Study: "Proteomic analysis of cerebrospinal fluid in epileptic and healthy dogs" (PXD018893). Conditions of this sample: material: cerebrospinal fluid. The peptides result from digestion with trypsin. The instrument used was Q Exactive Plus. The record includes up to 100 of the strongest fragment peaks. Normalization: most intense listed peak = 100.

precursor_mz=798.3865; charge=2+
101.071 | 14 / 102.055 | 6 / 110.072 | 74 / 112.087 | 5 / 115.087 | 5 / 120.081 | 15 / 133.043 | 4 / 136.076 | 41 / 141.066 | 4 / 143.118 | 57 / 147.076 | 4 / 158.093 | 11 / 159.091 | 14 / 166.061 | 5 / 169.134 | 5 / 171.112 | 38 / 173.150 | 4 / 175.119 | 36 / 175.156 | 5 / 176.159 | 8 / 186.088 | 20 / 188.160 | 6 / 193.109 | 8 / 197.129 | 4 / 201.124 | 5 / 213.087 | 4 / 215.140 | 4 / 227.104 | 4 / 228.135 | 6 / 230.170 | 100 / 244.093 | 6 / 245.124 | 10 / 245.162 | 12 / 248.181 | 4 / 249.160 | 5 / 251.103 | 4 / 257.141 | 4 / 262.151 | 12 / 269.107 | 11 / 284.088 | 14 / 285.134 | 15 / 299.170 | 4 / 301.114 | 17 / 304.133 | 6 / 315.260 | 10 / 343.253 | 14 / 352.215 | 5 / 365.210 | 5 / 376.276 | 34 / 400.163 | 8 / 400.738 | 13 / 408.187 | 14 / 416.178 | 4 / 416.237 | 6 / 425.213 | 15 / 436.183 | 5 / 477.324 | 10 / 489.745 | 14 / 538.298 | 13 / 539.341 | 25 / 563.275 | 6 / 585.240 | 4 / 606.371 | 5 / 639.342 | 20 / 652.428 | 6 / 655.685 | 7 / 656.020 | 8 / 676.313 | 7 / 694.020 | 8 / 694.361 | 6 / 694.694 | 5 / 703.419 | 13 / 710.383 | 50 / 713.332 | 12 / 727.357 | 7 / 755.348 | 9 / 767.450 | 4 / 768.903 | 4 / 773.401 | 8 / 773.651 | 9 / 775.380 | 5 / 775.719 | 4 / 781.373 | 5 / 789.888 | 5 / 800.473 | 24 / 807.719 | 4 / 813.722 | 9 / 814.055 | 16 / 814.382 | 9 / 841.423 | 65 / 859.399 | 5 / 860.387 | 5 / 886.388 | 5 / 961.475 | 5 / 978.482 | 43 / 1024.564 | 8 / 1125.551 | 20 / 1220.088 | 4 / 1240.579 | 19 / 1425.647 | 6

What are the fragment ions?
110.072  immonium H
841.423  y7
143.118  a2
710.383  y6
978.482  y8
136.076  immonium Y
171.112  b2
175.119  y1
186.088  int(GQ)
639.342  y5
1125.551  y9
1240.579  y10
301.114  int(GQD)
120.081  immonium F
285.134  int(FH)
425.213  y3
101.071  immonium Q
489.745  y8(2+)
408.187  y3-17
538.298  y4
262.151  y2
713.332  y12(2+)
269.107  int(HM)
158.093  y1-17
245.124  y2-17
755.348  b7
400.163  int(DFH)
676.313  y11-17(2+)
228.135  b3
563.275  y9(2+)
304.133  int(MAT)
244.093  int(QD)
1425.647  y12
112.087  immonium R-17
886.388  b8
215.140  int(TL)
257.141  int(FH-28)
251.103  int(YS)
197.129  int(TL-18)
299.170  int(LGQ)
416.178  int(FHM)

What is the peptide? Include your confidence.
GLGQDFHMATLYSR 99%

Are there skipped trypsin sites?
Missed cleavages: none.

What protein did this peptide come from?
Prostaglandin-H2 D-isomerase (PTGDS, Q9XS65), residues 138 to 151 (not unique: other genes encoding it, 6).